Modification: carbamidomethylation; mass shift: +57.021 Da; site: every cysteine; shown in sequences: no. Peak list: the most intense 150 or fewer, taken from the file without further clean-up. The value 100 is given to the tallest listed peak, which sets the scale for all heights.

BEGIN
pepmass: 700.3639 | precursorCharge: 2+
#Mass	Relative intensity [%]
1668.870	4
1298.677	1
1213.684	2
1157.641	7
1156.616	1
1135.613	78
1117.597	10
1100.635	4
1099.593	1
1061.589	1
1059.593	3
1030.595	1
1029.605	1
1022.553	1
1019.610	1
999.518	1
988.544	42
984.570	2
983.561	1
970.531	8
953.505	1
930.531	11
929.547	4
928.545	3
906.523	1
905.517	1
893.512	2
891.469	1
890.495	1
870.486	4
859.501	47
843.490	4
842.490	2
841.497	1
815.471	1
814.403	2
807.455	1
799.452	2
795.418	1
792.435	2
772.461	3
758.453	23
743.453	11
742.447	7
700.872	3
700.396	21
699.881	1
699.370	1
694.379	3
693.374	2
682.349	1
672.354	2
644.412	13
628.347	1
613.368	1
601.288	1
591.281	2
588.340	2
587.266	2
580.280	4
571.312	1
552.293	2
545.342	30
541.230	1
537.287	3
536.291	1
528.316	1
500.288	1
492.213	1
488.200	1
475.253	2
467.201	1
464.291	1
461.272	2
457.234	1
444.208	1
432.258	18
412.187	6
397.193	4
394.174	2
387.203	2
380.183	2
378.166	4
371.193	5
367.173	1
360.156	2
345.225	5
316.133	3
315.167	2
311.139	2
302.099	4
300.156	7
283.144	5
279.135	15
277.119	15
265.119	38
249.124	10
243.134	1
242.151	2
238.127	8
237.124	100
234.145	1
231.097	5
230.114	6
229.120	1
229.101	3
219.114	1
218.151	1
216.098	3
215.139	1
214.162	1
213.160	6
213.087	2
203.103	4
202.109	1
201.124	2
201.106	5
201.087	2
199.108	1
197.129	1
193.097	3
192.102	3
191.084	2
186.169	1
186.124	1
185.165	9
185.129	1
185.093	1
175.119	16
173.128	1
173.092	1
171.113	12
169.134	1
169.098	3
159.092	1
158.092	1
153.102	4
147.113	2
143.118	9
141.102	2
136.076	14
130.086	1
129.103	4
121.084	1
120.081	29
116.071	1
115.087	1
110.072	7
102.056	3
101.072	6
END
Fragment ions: [(237.124, "a2"), (1135.613, "y10"), (859.501, "y8"), (988.544, "y9"), (265.119, "b2"), (545.342, "y5"), (120.081, "Imm-F"), (758.453, "y7"), (432.258, "y4"), (175.119, "y1"), (277.119, "int(FE)"), (136.076, "Imm-Y"), (644.412, "y6"), (171.113, "int(AV)"), (249.124, "int(FE-CO)"), (1117.597, "y10-H2O"), (185.165, "int(VL-CO)"), (143.118, "int(AV-CO)"), (970.531, "y9-H2O"), (238.127, "a2 isotope"), (412.187, "b3"), (213.160, "int(VL)"), (231.097, "int(ET)"), (283.144, "int(YF-CO)"), (345.225, "y3"), (203.103, "int(ET-CO)"), (378.166, "int(FET)"), (102.056, "Imm-E"), (216.098, "int(TN)"), (311.139, "int(YF)"), (315.167, "int(TNV)"), (360.156, "int(FET-H2O)"), (213.087, "int(ET-H2O)"), (201.124, "int(LS)"), (394.174, "b3-H2O"), (841.497, "y8-H2O"), (541.230, "b4"), (158.092, "y1-NH3"), (214.162, "int(VL) isotope"), (186.169, "int(VL-CO) isotope"), (492.213, "int(FETN)"), (121.084, "Imm-F isotope"), (444.208, "int(ETNV)"), (173.128, "int(LS-CO)"), (1298.677, "y11"), (528.316, "y5-NH3")]
Shortlist:
* TYFETNVLSAVR, almost certain
Theoretical neutral mass: 1398.7143 Da
Intensity explained: 68%
Bond coverage: 10 of 11
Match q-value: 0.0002
Protein match: 3-oxoacyl-[acyl-carrier-protein] reductase FabG (fabG15, A0ABY3ZCI7)
Residues: 108-119
Taxon: Streptomyces rimosus
Neutral mass: 1398.713 Da
Order taken from the database: A10-V11

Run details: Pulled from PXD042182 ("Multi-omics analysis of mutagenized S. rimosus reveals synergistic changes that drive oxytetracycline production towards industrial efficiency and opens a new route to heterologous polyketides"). The sample was obtained from Streptomyces rimosus subsp. rimosus. Conditions of this sample: material: cells. Enzyme used for proteolysis: trypsin. Mass spectrometer: Q Exactive HF. Fragment m/z values are singly charged equivalents where a charge could be assigned, and as recorded otherwise.